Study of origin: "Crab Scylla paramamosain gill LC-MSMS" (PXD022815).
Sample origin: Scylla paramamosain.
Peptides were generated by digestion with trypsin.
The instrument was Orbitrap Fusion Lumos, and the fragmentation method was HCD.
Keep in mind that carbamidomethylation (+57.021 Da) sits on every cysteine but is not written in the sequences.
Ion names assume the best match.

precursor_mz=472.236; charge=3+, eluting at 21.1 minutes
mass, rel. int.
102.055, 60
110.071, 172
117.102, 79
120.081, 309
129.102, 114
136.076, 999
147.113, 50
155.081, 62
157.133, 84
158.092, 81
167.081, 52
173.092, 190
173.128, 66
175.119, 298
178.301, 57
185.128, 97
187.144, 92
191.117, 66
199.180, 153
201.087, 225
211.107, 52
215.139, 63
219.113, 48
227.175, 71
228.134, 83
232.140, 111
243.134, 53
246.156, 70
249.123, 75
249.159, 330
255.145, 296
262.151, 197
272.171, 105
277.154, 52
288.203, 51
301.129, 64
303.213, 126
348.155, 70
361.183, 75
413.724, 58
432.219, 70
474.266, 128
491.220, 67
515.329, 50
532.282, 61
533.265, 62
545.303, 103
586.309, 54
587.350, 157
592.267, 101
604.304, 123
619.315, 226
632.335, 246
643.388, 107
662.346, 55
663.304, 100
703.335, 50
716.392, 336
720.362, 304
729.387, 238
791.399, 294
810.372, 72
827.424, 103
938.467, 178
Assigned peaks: 147.113 [y(1)], 303.213 [y(2)], 532.282 [y(4)], 619.315 [y(5)], 720.362 [y(6)], 791.399 [y(7)], 938.467 [y(8)], 277.154 [b(2)], 129.102 [y(1)-H2O], 703.335 [y(6)-NH3], 249.159 [a(2)], 348.155 [AEF internal], 102.055 [immonium E], 120.081 [immonium F], 136.076 [immonium Y]
Candidates:
#1 YLAEFATSNDRK: very strong, 99%
Elemental formula: C62H95N17O21
Monoisotopic mass: 1413.6888 Da
Source protein: 14-3-3 protein epsilon (O3P69_009845, A0AAW0SNI1)
Location: 218-229
Order not shown by the fragments: Y1-L2, A3-E4, N9-D10